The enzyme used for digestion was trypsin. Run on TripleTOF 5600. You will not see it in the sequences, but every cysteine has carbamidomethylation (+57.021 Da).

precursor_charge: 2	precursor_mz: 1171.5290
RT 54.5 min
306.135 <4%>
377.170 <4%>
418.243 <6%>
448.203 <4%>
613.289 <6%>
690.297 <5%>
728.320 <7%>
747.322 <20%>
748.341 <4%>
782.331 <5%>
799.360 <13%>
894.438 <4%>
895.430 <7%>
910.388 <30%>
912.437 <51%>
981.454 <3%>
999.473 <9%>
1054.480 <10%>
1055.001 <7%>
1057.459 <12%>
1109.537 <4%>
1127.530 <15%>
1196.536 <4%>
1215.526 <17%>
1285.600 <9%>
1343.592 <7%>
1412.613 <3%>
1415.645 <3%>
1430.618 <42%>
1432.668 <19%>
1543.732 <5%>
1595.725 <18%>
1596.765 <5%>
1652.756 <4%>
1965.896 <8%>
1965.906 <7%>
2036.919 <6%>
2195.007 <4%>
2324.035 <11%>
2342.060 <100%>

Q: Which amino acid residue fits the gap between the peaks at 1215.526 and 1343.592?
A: The interval measures 128.066 and matches glutamine (Q), residue mass 128.059.

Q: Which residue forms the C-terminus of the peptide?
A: Glutamate, written E.

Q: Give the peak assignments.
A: 306.14 is y3 +ASE, 377.17 is y4 +A, 448.20 is y5 +A, 690.30 is y8 +GGQ, 747.32 is y9 +G, 910.39 is y10 +Y, 1057.46 is y11 +F, 1215.53 is y13 +GT, 1343.59 is y14 +Q, 1430.62 is y15 +S, 613.29 is b7, 728.32 is b8 +D, 799.36 is b9 +A, 912.44 is b10 +I, 999.47 is b11 +S, 1127.53 is b12 +Q, 1285.60 is b14 +GT, 1432.67 is b15 +F, 1595.73 is b16 +Y, 1652.76 is b17 +G, 1965.90 is b21, 2036.92 is b22 +A, 2195.01 is b24 +AS, 1412.61 is y15-H2O, 782.33 is b9-NH3, 894.44 is b10-H2O, 895.43 is b10-NH3, 981.45 is b11-H2O, 1109.54 is b12-H2O, 1415.65 is b15-NH3, 2342.06 is precursor

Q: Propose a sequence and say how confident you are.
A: {"ALGDANADAISQGTFYGGGQAAASE": "99%"}

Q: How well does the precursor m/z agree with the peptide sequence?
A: From the calculated m/z, 1171.5302, an error of -1.0 ppm follows.

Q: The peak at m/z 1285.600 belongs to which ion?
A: It is b14 at m/z 1285.600: the first 14 residues (ALGDANADAISQGT), charge 1+.

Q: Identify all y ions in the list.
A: y3, y4, y5, y8, y9, y10, y11, y13, y14 and y15.